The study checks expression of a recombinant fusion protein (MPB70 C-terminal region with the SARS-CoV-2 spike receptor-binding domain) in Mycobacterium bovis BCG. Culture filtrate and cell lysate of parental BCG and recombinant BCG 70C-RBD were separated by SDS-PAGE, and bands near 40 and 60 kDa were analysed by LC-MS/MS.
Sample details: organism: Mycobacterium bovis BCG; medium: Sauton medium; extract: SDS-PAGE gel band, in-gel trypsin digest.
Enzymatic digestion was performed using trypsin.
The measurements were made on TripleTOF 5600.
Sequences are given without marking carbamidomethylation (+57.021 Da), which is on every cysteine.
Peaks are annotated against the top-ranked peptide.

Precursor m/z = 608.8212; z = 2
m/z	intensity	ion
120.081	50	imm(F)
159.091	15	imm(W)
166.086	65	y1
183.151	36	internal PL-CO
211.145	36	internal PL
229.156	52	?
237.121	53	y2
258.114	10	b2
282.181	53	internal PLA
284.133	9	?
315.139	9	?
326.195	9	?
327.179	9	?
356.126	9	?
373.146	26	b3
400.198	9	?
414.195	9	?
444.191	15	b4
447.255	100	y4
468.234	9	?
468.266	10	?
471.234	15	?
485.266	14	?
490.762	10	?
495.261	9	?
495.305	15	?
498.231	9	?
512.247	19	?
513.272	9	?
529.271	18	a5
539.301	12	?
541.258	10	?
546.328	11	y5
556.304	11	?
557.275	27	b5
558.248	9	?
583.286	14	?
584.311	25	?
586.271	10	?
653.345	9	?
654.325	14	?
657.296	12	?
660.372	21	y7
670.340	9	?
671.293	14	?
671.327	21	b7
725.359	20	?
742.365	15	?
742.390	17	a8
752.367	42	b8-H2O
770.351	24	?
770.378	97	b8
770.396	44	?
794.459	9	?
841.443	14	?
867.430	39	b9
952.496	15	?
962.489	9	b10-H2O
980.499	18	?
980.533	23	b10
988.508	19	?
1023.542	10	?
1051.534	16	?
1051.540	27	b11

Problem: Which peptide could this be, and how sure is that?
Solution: {"WADALGGVPLAF": "high, 99%"}

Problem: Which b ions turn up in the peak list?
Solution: b2, b3, b4, b5, b7, b8, b9, b10 and b11.

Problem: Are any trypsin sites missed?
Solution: It has none.